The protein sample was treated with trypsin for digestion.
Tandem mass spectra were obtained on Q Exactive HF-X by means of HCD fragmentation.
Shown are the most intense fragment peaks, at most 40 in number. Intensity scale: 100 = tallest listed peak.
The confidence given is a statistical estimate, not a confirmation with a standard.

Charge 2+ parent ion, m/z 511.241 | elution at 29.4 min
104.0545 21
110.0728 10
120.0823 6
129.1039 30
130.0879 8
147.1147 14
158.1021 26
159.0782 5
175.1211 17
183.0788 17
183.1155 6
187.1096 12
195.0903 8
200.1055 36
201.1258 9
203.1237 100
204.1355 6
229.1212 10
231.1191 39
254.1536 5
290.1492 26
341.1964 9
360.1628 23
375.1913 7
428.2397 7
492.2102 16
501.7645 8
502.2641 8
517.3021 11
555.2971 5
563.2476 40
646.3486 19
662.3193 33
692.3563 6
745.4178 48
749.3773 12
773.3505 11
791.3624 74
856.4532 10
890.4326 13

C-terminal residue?
Arginine [R].

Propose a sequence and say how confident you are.
1. MVEVASDDR [0.99]

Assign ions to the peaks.
mz,ion
104.0545,imm(M)
159.0782,int AS
175.1211,y1
201.1258,int VE-CO
203.1237,a2
229.1212,int VE
231.1191,b2
290.1492,y2
360.1628,b3
492.2102,y4
563.2476,y5
662.3193,y6
773.3505,y7-H2O
791.3624,y7
890.4326,y8

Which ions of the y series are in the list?
y1, y2, y4, y5, y6, y7 and y8.

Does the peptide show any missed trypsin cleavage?
No site was missed.

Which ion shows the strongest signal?
What appears at m/z 203.1237 is a2, namely the first 2 residues (MV), charge 1+, minus CO.